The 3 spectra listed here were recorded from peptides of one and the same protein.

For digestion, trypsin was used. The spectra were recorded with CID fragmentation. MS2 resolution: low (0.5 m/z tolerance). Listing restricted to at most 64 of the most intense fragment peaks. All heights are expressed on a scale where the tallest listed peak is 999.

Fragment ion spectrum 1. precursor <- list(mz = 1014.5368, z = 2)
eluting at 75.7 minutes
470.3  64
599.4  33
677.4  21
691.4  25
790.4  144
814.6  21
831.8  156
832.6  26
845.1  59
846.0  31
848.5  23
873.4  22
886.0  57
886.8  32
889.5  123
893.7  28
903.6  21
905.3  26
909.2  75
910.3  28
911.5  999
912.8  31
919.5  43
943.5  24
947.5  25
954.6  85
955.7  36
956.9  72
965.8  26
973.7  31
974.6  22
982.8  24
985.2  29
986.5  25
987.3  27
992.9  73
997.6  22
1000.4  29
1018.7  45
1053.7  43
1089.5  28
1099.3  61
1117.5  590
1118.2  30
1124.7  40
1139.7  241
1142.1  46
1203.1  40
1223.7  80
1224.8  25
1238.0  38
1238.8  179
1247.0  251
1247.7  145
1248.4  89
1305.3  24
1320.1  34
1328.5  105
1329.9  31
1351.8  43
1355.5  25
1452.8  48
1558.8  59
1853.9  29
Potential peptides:
* DIYALDVVEVPTNEPVVR (confidence 99%)
Assignments:
- y4, 470.3
- y5, 599.4
- b6, 691.4
- b7, 790.4
- y7, 814.6
- b8, 889.5
- y8, 911.5
- b10, 1117.5
- y10, 1139.7
- y11, 1238.8
- y13, 1452.8
- b14, 1558.8
- b17, 1853.9

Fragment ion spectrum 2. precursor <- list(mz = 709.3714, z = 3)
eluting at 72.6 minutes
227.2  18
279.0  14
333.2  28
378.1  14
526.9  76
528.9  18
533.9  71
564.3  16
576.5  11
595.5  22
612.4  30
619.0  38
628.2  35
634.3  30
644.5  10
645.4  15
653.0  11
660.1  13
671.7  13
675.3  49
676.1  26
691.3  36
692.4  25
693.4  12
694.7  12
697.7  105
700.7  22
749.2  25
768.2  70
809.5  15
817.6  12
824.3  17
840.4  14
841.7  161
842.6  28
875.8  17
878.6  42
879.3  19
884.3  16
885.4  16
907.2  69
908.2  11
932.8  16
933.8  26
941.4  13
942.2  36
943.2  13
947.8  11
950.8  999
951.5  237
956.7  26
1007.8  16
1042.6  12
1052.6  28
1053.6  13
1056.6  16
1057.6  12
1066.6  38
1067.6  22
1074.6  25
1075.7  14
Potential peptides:
* LISMFNALGIPEGQEIEHK (confidence 99%)
Assignments:
- y9++, 533.9
- y11++, 619.0
- y12++, 675.3
- y14++, 768.2
- y15++, 841.7
- y16++, 907.2
- y17++, 950.8
- y9, 1066.6
- y9 13C, 1067.6

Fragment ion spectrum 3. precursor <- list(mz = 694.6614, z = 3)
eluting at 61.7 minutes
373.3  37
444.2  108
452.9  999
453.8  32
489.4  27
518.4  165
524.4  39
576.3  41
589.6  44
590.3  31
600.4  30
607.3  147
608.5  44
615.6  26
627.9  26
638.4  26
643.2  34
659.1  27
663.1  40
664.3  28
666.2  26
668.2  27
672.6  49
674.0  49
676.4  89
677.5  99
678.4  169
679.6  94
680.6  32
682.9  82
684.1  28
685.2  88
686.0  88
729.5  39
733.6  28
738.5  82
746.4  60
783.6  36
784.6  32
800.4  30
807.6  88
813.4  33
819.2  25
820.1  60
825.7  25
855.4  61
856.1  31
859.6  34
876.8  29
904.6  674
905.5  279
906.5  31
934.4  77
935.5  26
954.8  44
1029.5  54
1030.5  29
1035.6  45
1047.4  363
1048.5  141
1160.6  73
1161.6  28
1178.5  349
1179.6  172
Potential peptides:
* LSEGETSDDIMPEAYAVVR (confidence 99%)
Assignments:
- y3, 373.3
- y4, 444.2
- y8++, 452.9
- y9++, 518.4
- b10++, 524.4
- y5, 607.3
- y5 13C, 608.5
- b12++, 638.4
- a7, 676.4
- y6, 678.4
- y6 13C, 679.6
- b14++, 738.5
- y7, 807.6
- b16++, 855.4
- y8, 904.6
- y8 13C, 905.5
- b9, 934.4
- b9 13C, 935.5
- y9, 1035.6
- b10, 1047.4
- b10 13C, 1048.5
- b11, 1178.5
- b11 13C, 1179.6

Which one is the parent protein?
Protein translocase subunit SecA (secA, A0A1M5ZS08, Butyrivibrio fibrisolvens).

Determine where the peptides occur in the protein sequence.
LSEGETSDDIMPEAYAVVR (52-70), DIYALDVVEVPTNEPVVR (403-420), LISMFNALGIPEGQEIEHK (574-592).

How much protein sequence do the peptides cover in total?
56 of 858 amino acid residues (7%).